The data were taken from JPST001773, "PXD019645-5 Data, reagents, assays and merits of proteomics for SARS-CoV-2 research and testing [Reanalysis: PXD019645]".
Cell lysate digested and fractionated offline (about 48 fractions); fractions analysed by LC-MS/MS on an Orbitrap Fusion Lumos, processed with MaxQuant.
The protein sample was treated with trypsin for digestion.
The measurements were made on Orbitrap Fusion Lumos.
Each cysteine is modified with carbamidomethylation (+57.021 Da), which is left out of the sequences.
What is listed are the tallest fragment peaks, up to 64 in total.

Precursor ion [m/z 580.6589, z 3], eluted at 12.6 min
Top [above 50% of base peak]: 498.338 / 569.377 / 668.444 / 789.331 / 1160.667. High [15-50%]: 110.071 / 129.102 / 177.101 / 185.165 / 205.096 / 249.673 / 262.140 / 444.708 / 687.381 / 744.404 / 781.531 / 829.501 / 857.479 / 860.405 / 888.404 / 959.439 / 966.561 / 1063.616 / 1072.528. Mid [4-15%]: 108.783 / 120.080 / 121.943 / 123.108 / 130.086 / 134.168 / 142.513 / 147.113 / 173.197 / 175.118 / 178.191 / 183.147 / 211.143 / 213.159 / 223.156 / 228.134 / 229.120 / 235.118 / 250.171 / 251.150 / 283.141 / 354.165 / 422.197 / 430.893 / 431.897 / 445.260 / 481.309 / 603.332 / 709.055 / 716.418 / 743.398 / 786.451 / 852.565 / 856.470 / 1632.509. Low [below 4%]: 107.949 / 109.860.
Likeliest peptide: CYLHTNVALVAPLLR [very high, 99%]
Modifications: only the fixed ones; Formula: C79H130N22O20S; Calculated monoisotopic mass: 1738.9552 Da; Mass error: -0.2 ppm; Explained intensity: 51%; Cleavages seen: 7 of 14; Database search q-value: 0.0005; Precursor neutral mass: 1738.955 Da; Residues the ladder does not order: C1-N6, P12-L14
Ions assigned:
- y1, 175.118
- y4, 498.338
- y4^2, 249.673
- y5, 569.377
- y6, 668.444
- y7, 781.531
- y8, 852.565
- b6, 789.331
- b7, 888.404
- b7^2, 444.708
- b8, 959.439
- b9, 1072.528
- y4-17, 481.309
- a7, 860.405
- internal PL-28, 183.147
- internal LV-28, 185.165
- internal PL, 211.143
- internal LV, 213.159
- internal LH-28, 223.156
- internal LH, 251.150
- Imm-H, 110.071